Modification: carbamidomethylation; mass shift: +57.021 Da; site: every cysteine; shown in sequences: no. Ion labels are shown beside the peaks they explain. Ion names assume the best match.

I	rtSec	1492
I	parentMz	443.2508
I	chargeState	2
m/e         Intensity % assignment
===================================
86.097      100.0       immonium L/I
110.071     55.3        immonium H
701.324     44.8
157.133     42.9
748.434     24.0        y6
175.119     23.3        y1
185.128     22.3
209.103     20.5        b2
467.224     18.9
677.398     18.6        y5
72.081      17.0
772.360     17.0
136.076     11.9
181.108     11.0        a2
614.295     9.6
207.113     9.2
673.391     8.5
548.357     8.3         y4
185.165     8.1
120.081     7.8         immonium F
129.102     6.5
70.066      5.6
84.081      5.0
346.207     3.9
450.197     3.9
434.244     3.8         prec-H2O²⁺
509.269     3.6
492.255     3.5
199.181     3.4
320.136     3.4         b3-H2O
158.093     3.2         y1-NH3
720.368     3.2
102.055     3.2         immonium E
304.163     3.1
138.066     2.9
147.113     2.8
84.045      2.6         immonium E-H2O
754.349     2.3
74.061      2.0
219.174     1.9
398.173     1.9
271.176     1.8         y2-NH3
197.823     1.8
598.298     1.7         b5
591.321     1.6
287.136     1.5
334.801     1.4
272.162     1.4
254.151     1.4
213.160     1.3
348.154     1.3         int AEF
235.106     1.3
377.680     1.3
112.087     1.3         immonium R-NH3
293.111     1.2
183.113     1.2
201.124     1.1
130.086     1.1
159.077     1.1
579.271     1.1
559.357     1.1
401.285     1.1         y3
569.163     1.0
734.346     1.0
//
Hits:
1) HAEFLLR - very strong
Molecular formula: C41H64N12O10
Calculated mass: 884.4868 Da
Intensity explained: 50%
Backbone bonds with an ion: 6 of 6
Species: Sordaria macrospora
Neutral mass: 884.487 Da
Order not fixed by the main ion series: none
Another precursor seems to contribute: FRTSVEVYGAAK [z=3] - y1 147.113, y4 346.207, b4 492.255, y5 509.269, b5 591.321, b6 720.368

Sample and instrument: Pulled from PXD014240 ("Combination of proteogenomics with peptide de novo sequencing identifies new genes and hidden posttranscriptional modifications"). Sample source (organism): Sordaria macrospora. Protease: trypsin.